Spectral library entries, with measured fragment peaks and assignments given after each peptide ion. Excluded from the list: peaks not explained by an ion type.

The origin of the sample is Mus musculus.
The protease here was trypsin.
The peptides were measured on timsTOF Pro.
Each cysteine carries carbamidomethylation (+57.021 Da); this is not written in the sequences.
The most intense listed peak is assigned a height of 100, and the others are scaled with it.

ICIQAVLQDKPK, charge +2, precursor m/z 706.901
- 244.162 (3) y(2)
- 246.129 (4) a(2)
- 274.123 (13) b(2)
- 299.171 (1) QAV internal
- 372.258 (6) y(3)
- 387.206 (8) b(3)
- 402.180 (6) CIQ internal
- 412.254 (2) IQAV internal
- 473.219 (7) CIQA internal
- 485.269 (2) LQDK internal
- 487.287 (7) y(4)
- 515.267 (4) b(4)
- 558.304 (1) a(5)
- 586.302 (5) b(5)
- 597.330 (2) y(5)-H2O
- 598.324 (2) y(5)-NH3
- 615.346 (9) y(5)
- 685.366 (7) b(6)
- 698.390 (5) parent-NH3(2+)
- 728.427 (29) y(6)
- 798.456 (2) b(7)
- 827.498 (22) y(7)
- 881.516 (2) y(8)-NH3
- 898.534 (43) y(8)
- 1009.567 (10) y(9)-NH3
- 1026.597 (39) y(9)
- 1139.678 (37) y(10)
- 1282.680 (8) y(11)-NH3
- 1299.709 (40) y(11)
- 1412.789 (100) parent
Confidence: 99%

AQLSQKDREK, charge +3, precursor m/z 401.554
- 329.683 (6) y(5)-NH3(2+)
- 377.195 (3) b(7)-H2O(2+)
- 386.204 (4) b(7)(2+)
- 395.552 (3) parent-H2O(3+)
- 432.256 (42) y(3)
- 464.258 (5) b(8)(2+)
- 500.282 (38) a(5)
- 528.279 (45) b(5)
- 530.256 (19) y(4)-NH3
- 547.283 (100) y(4)
- 639.343 (9) b(6)-NH3
- 656.366 (29) b(6)
- 675.375 (18) y(5)
- 786.412 (13) y(6)-NH3
- 803.441 (32) y(6)
Confidence: 85%